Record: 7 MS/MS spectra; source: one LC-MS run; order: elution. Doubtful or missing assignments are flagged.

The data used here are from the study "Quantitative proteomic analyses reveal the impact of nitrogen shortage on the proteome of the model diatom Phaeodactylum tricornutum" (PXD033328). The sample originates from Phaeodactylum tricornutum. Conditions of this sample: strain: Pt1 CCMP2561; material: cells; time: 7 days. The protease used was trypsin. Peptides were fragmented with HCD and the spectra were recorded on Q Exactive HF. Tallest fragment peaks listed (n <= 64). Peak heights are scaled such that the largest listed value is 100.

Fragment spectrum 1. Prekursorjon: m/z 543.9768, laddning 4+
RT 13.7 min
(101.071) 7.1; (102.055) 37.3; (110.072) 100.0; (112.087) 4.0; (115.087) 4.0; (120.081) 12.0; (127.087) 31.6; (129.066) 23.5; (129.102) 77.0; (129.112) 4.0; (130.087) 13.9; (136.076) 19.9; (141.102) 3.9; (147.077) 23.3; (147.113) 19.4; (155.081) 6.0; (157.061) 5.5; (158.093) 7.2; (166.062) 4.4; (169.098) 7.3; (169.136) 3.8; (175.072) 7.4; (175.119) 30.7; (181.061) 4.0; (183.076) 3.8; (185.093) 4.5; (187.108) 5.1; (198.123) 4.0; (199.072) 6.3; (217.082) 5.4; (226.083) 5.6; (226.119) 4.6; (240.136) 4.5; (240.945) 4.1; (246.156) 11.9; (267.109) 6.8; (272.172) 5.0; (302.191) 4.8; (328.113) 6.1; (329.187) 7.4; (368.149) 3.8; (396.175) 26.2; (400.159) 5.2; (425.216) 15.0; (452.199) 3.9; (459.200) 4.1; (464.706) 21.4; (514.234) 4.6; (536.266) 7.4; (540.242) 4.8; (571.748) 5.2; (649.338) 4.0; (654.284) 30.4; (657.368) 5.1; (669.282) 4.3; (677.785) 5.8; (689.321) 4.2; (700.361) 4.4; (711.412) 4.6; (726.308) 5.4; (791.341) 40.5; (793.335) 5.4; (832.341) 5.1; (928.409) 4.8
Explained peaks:
* 175.119 = y1 +R
* 425.216 = y3 +SY
* 540.242 = y4 +D
* 654.284 = y5 +N
* 791.341 = y6 +H
* 396.175 = y6++
* 928.409 = y7 +H
* 464.706 = y7++
* 514.234 = y8++ +V
* 571.748 = y9++ +D
* 677.785 = y11++ +PD
* 452.199 = y11+++
* 175.072 = b2 +SS
* 158.093 = y1-NH3
* 669.282 = y11-NH3++
* 726.308 = y12-NH3++
* 157.061 = b2-H2O
* 400.159 = b7-H2O++
* 147.077 = a2
* 267.109 = internal HE
* 328.113 = internal PDD
* 102.055 = immonium E
* 110.072 = immonium H
* 112.087 = immonium R-NH3
* 120.081 = immonium F
* 129.112 = immonium R
* 136.076 = immonium Y
Matches:
#1 SSDFHENPDDVHHNDSYR picked at isotope +2, probability 0.98
Calculated mass: 2169.8736 Da

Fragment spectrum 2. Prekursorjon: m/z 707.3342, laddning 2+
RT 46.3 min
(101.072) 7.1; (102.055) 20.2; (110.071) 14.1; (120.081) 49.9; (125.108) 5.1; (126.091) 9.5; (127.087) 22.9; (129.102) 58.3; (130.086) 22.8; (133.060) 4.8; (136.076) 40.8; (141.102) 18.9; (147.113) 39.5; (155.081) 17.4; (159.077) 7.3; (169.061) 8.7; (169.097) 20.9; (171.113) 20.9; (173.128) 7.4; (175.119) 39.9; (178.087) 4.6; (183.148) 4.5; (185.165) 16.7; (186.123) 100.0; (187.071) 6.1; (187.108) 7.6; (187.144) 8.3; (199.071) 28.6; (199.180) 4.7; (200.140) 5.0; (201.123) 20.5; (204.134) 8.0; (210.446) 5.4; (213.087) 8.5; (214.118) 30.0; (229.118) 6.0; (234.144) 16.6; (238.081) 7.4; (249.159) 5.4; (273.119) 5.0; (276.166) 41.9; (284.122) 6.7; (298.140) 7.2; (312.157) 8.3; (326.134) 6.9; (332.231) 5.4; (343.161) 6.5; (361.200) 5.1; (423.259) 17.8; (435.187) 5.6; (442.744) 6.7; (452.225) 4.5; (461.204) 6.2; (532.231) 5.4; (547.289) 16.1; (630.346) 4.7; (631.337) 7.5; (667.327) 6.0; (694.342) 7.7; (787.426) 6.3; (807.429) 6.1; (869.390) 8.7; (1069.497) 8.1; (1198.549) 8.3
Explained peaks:
* 147.113 = y1 +K
* 423.259 = y3 +YL
* 667.327 = y5 +ED
* 869.390 = y7 +SD
* 1069.497 = y9 +SL
* 1198.549 = y10 +E
* 214.118 = b2 +NV
* 343.161 = b3 +E
* 129.102 = y1-H2O
* 130.086 = y1-NH3
* 326.134 = b3-NH3
* 186.123 = a2
* 102.055 = immonium E
* 136.076 = immonium Y
Matches:
#1 NVESLSDEDYLK picked at isotope +2, probability 0.99
Calculated mass: 1410.6515 Da

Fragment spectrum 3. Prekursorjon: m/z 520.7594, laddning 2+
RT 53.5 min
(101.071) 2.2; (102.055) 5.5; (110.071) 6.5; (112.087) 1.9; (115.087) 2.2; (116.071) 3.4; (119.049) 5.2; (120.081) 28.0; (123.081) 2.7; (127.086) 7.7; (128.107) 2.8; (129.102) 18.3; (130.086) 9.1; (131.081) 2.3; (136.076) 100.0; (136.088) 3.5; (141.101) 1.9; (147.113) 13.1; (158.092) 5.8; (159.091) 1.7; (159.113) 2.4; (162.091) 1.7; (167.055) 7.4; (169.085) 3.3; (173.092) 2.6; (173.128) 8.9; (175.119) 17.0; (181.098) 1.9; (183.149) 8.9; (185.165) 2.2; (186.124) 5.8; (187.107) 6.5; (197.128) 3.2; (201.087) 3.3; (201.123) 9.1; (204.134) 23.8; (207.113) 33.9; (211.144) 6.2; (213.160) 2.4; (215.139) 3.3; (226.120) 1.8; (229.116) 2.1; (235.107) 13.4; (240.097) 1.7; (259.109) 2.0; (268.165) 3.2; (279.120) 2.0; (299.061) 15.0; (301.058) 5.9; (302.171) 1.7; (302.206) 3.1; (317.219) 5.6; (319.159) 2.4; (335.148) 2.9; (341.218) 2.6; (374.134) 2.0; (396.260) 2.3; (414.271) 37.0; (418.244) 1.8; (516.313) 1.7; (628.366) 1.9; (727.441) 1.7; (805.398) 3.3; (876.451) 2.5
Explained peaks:
* 147.113 = y1 +K
* 204.134 = y2 +G
* 317.219 = y3 +L
* 414.271 = y4 +P
* 876.451 = y8
* 235.107 = b2 +YA
* 129.102 = y1-H2O
* 130.086 = y1-NH3
* 186.124 = y2-H2O
* 187.107 = y2-NH3
* 396.260 = y4-H2O
* 207.113 = a2
* 173.092 = internal AE-CO
* 183.149 = internal PL-CO
* 201.087 = internal AE
* 211.144 = internal PL
* 268.165 = internal PLG
* 102.055 = immonium E
* 120.081 = immonium F
* 136.076 = immonium Y
Matches:
#1 YAEFDPLGK picked at isotope +1, probability 0.99
Calculated mass: 1038.5022 Da

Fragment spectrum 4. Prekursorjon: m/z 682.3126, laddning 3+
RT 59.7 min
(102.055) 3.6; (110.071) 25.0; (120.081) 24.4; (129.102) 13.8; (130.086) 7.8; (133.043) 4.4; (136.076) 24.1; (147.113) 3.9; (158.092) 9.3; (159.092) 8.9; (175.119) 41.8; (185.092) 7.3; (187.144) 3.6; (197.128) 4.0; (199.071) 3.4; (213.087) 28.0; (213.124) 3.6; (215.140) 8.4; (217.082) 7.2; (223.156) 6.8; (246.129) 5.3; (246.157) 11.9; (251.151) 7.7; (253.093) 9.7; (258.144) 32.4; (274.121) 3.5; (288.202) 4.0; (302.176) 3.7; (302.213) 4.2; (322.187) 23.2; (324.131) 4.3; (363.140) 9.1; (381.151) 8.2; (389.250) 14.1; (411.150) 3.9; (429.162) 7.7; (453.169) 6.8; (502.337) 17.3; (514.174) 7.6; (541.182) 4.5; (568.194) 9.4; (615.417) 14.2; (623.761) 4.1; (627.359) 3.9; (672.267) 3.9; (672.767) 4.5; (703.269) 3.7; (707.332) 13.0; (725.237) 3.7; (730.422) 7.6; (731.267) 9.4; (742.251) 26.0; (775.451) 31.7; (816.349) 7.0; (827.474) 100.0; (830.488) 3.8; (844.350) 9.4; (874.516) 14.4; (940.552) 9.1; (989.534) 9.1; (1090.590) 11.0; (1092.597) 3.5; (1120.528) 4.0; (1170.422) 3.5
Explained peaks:
* 175.119 = y1 +R
* 288.202 = y2 +L
* 389.250 = y3 +T
* 502.337 = y4 +L
* 615.417 = y5 +L
* 775.451 = y6 +C[Carbamidomethyl]
* 874.516 = y7 +V
* 989.534 = y8 +D
* 1090.590 = y9 +T
* 253.093 = b2 +HD
* 381.151 = b3 +Q
* 541.182 = b4 +C[Carbamidomethyl]
* 742.251 = b6 +SN
* 158.092 = y1-NH3
* 363.140 = b3-H2O
* 725.237 = b6-NH3
* 411.150 = b7-H2O++
* 429.162 = internal PDTD
* 110.071 = immonium H
* 133.043 = immonium C(cam)
Matches:
#1 HDQC[Carbamidomethyl]SNPDTDVC[Carbamidomethyl]LLTLR picked at isotope +1, probability 0.99
Calculated mass: 2042.9150 Da

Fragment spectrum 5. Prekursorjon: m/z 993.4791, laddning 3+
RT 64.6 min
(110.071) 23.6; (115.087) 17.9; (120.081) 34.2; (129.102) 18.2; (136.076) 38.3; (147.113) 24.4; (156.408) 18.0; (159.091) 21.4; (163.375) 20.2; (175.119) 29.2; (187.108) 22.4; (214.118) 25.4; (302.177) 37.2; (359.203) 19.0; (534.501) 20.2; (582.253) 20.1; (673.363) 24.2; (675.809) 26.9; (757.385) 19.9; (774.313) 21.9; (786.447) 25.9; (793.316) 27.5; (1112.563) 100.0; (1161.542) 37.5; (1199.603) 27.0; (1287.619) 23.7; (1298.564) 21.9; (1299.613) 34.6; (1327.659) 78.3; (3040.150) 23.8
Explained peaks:
* 175.119 = y1 +R
* 359.203 = y3 +SP
* 673.363 = y7
* 786.447 = y8 +L
* 1112.563 = y11 +PND
* 1199.603 = y12 +S
* 1327.659 = y14 +GA
* 757.385 = b7
* 675.809 = b12++
* 187.108 = internal VS
* 214.118 = internal AAA
* 120.081 = immonium F
Matches:
#1 IDVDTGRPMFAM[Oxidation]SAAAGASPNDLASGVSPR picked at isotope +1, probability 0.55
#2 IDVDTGRPM[Oxidation]FAMSAAAGASPNDLASGVSPR picked at isotope +1, probability 0.30
Localization is not certain.

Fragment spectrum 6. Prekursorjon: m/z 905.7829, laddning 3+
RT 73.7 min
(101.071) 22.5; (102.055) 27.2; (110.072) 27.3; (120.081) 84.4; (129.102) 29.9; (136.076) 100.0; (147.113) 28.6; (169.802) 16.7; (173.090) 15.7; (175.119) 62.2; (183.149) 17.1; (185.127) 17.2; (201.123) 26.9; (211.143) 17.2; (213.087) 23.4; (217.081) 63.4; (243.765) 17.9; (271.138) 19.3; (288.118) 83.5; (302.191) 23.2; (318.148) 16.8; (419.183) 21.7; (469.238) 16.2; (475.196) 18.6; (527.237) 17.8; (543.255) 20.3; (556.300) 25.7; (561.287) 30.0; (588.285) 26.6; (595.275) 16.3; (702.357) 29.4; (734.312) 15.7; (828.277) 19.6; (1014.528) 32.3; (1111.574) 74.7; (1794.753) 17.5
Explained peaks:
* 175.119 = y1 +R
* 1014.528 = y10
* 1111.574 = y11 +P
* 556.300 = y11++
* 217.081 = b2 +TD
* 288.118 = b3 +A
* 136.076 = immonium Y
Matches:
#1 TDAVPLAANTAYWNNPPTAVATNNAR picked at isotope +2, probability 0.50

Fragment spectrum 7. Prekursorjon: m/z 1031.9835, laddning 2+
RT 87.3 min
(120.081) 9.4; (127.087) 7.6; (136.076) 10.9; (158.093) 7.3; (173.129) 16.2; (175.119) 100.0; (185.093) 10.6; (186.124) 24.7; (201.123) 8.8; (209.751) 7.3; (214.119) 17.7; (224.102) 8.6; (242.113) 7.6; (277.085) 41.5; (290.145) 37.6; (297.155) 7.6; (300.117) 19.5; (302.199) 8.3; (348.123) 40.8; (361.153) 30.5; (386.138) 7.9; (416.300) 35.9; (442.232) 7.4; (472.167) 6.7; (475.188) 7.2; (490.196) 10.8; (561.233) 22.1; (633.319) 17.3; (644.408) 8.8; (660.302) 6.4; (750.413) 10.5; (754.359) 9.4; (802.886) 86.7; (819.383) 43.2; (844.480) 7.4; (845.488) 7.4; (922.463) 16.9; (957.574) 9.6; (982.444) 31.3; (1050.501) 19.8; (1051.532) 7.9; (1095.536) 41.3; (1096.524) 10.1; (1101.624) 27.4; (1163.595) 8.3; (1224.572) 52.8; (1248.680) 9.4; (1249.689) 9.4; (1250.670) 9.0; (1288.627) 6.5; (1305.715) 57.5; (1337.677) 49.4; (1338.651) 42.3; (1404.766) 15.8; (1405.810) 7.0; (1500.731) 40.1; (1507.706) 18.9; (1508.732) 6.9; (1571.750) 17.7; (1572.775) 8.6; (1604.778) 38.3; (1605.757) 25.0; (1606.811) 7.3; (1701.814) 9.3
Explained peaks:
* 175.119 = y1 +R
* 290.145 = y2 +D
* 633.319 = y5 +TIE
* 819.383 = y7 +GE
* 982.444 = y8 +Y
* 1095.536 = y9 +L
* 1224.572 = y10 +E
* 1500.731 = y12 +YI
* 1571.750 = y13 +A
* 214.119 = b2 +NV
* 361.153 = b3 +M[Oxidation]
* 490.196 = b4 +E
* 561.233 = b5 +A
* 158.093 = y1-NH3
* 297.155 = b3-CH4SO
* 660.302 = b6-CH4SO
* 186.124 = a2
* 277.085 = internal M[Oxidation]E
* 348.123 = internal M[Oxidation]EA
* 136.076 = immonium Y
Matches:
#1 NVM[Oxidation]EAYIELYGETIEDR picked at isotope +2, probability 0.99
Calculated mass: 2059.9408 Da